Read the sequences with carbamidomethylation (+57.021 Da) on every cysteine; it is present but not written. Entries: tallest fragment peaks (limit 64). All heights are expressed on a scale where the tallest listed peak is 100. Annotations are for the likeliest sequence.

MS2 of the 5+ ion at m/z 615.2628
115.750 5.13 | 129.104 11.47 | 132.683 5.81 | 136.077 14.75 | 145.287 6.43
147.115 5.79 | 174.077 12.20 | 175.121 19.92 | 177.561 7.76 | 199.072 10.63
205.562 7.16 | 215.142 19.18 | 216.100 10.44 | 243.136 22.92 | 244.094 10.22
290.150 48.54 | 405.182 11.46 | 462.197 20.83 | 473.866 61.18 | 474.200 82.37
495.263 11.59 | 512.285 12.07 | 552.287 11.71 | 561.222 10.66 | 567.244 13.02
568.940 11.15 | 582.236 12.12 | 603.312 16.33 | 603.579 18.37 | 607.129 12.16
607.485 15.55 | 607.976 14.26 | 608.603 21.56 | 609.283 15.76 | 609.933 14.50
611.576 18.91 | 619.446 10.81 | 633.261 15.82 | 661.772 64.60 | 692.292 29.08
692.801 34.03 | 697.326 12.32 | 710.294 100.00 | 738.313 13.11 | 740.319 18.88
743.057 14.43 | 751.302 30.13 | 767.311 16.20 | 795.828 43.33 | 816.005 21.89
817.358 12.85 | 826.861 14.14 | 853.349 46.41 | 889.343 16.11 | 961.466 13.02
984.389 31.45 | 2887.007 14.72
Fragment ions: 175.12 y1; 290.15 y2; 462.20 y4; 853.35 y8; 984.39 y9; 561.22 y10^2; 633.26 y12^2; 661.77 y13^2; 710.29 y14^2; 473.87 y14^3; 767.31 y16^2; 795.83 y17^2; 582.24 y19^3; 405.18 b10^3; 495.26 internal PKPDG; 136.08 imm(Y); 474.20 y14^3 13C
Leading candidate: ECNQCKAPKPDGPGGGPGGSHMGGNYGDDR
Est. probability: 90%
Modifications: only the fixed ones
Elemental formula: C122H186N42O46S3
Precursor error: +3.5 ppm
Protein: RNA-binding protein FUS (FUS, P35637)
Protein positions: 443-472
Observed mass: 3071.278 Da
Residues the ladder does not order: E1-P10, G12-P13, G19-S20, G23-Y26, G27-D28

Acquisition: Derived from Homo sapiens. For these spectra the fragmentation method was HCD.